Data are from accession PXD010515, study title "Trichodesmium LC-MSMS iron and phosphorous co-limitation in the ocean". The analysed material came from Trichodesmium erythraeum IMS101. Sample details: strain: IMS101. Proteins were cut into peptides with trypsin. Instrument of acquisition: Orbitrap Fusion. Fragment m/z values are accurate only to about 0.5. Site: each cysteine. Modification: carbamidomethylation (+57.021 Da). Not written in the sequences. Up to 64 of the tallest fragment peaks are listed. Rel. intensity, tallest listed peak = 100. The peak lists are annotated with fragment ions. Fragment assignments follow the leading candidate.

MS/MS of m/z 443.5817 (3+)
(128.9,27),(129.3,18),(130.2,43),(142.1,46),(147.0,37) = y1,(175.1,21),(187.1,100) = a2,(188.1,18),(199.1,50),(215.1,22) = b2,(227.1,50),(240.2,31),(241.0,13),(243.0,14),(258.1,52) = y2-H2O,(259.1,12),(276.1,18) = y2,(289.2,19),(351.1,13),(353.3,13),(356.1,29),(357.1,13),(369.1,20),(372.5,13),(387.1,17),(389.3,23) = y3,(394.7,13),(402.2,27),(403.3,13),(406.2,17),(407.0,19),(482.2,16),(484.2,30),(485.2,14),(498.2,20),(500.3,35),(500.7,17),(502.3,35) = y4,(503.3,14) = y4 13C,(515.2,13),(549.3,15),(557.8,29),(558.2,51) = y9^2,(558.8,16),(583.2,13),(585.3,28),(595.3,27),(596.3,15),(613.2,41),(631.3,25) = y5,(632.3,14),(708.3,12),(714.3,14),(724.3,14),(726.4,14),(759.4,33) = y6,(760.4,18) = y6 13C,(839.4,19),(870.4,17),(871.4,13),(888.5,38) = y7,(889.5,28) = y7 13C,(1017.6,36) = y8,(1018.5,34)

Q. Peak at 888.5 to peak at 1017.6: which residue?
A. The difference is 129.1, which corresponds to glutamate (E), residue mass 129.0.

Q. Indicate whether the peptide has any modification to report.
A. No reportable modification.

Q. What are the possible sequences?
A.
#1 ITPEEKELLEK, almost certain, 99%

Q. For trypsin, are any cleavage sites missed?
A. Total missed: 1 (after K6).

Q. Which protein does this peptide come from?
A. Chaperone protein DnaJ (dnaJ, Q114R3), residues 339 to 349.

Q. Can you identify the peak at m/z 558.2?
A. The identity of the m/z 558.2 peak is y9^2: the last 9 residues (PEEKELLEK), charge 2+.

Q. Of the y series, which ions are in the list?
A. y1, y2, y3, y4, y5, y6, y7, y8 and y9.